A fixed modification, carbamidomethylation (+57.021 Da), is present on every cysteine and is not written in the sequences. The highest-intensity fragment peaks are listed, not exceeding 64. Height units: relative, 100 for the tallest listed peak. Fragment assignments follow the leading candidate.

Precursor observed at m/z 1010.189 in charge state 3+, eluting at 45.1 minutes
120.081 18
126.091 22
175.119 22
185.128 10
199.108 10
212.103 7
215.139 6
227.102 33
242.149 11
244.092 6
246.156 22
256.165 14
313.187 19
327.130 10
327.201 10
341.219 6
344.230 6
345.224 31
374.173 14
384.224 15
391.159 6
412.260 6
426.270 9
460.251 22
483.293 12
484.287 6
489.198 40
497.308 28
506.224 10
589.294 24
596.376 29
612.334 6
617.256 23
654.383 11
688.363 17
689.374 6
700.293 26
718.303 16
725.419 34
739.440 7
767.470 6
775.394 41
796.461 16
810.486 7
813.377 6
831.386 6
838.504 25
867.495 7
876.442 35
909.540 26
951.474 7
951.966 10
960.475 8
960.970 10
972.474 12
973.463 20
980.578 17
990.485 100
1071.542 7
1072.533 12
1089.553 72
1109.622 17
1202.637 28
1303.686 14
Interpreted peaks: 990.485: y9 | 1089.553: y10 | 775.394: y7 | 489.198: internal-PEFD | 876.442: y8 | 725.419: b7 | 227.102: internal-EP | 345.224: y3 | 596.376: b6 | 497.308: b5 | 1202.637: y11 | 909.540: b9 | 838.504: b8 | 589.294: y5 | 617.256: internal-PEFDQ | 460.251: y4 | 126.091: imm K(ac)-17 | 175.119: y1 | 246.156: y2 | 973.463: y9-17 | 313.187: internal-AAK[Acetyl] | 120.081: imm F | 1109.622: b11 | 980.578: b10 | 688.363: y6 | 718.303: internal-PEFDQT | 384.224: internal-AAAK[Acetyl] | 1303.686: y12 | 374.173: internal-PEF | 256.165: b3 | 1072.533: y10-17 | 972.474: y9-18 | 242.149: internal-AK[Acetyl] | 199.108: internal-EP-28 | 327.201: b4 | 951.966: y17-17^2+ | 960.970: y17^2+ 13C | 185.128: b2 | 960.475: y17^2+ | 1071.542: y10-18 | 341.219: internal-AK[Acetyl]V | 215.139: internal-TL | 391.159: internal-FDQ | 244.092: internal-DQ
Possible peptides: {"LAAAK[Acetyl]VELAAEPEFDQTLVNTSVEDVAR": "99%"}
Calculated mass: 3027.5401 Da
Matched intensity: 84%
Backbone bonds with an ion: 22 of 27
Protein match: Guanylate kinase (gmk, Q9KXS0)
Taxon: Streptomyces coelicolor
Observed mass: 3027.545 Da
Residues whose order the peaks leave open: L1-A2, P12-Q16

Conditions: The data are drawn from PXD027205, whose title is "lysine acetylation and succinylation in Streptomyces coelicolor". The sample material stems from Streptomyces coelicolor. Conditions of this sample: strain: M145; material: mycelium cells; medium: TSB with 50 mM glucose; time: log phase, 2 days. The proteins were cleaved with trypsin. Acquisition details: instrument Q Exactive HF-X, fragmentation HCD.